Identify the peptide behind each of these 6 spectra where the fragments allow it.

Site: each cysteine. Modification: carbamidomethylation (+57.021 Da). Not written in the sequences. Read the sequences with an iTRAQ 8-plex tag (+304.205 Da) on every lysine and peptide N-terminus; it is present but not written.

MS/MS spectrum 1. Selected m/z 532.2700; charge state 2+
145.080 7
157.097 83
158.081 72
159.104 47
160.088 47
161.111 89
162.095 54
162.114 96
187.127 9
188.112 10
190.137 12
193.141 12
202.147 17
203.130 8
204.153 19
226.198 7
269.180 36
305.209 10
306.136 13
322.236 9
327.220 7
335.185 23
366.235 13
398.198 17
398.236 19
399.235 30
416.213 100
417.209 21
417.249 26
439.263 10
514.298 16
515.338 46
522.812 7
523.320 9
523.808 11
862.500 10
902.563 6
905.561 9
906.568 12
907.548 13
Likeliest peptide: no peptide assigned

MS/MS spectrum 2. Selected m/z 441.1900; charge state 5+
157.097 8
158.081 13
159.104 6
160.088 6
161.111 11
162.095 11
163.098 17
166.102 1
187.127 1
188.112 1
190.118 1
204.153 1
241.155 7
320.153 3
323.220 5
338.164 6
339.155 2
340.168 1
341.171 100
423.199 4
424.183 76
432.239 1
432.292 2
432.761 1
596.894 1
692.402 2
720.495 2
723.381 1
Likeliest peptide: not identified

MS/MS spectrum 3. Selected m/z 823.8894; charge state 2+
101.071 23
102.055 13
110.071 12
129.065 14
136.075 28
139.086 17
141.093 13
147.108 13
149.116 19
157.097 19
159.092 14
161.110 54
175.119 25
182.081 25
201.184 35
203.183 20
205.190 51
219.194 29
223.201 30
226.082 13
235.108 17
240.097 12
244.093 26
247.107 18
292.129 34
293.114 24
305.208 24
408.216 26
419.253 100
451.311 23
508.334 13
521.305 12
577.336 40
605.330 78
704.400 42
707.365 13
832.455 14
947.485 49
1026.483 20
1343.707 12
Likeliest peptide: NWVQDFNEQY
Match probability: 0.80
Peak labels: 101.071 is immonium Q | 102.055 is immonium E | 136.075 is immonium Y | 159.092 is immonium W | 182.081 is y1 | 292.129 is y2-H2O | 293.114 is y2-NH3 | 419.253 is b1 | 577.336 is a2 | 605.330 is b2 | 704.400 is b3 | 832.455 is b4 | 947.485 is b5

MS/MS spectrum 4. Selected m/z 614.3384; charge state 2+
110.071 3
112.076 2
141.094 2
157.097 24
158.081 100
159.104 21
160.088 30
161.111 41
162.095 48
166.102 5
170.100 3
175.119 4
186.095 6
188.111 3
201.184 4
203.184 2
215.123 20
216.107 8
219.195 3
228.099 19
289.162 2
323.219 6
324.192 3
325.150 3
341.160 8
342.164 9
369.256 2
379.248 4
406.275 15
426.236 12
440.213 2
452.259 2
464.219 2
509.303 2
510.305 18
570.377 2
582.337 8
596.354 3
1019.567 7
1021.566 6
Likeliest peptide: GVTISSM(ox)GR
Match probability: 0.30
Peak labels: 175.119 is y1 | 325.150 is y6-NH3^2 | 582.337 is prec-CH4SO^2

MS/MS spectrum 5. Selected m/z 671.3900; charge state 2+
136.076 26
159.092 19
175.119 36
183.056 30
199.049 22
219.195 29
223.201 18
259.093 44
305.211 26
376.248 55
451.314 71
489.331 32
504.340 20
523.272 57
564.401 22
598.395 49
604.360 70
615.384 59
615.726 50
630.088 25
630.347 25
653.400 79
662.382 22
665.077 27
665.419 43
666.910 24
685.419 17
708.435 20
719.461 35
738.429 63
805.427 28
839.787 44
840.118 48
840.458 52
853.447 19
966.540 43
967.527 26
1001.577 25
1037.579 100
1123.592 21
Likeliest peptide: ALDFGVFLR
Match probability: 0.55
Peak labels: 175.119 is y1 | 305.211 is cleaved tag | 376.248 is b1 | 489.331 is b2 | 604.360 is b3 | 662.382 is prec-H2O^2 | 738.429 is y6 | 853.447 is y7 | 966.540 is y8

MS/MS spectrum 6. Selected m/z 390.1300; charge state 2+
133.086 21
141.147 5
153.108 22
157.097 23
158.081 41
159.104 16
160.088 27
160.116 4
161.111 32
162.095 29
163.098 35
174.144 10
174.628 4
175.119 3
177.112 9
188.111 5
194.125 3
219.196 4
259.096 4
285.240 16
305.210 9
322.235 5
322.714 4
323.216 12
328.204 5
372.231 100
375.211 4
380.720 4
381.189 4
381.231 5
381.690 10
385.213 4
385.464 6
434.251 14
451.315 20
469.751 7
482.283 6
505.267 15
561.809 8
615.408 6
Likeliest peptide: no confident match

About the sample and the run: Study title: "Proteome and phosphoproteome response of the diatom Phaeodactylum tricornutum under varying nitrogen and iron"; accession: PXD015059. Sample origin: Phaeodactylum tricornutum. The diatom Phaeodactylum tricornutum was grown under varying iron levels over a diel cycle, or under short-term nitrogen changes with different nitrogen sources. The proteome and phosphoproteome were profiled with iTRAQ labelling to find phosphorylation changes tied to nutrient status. Protease: trypsin. Mass spectrometer used: LTQ Orbitrap Velos.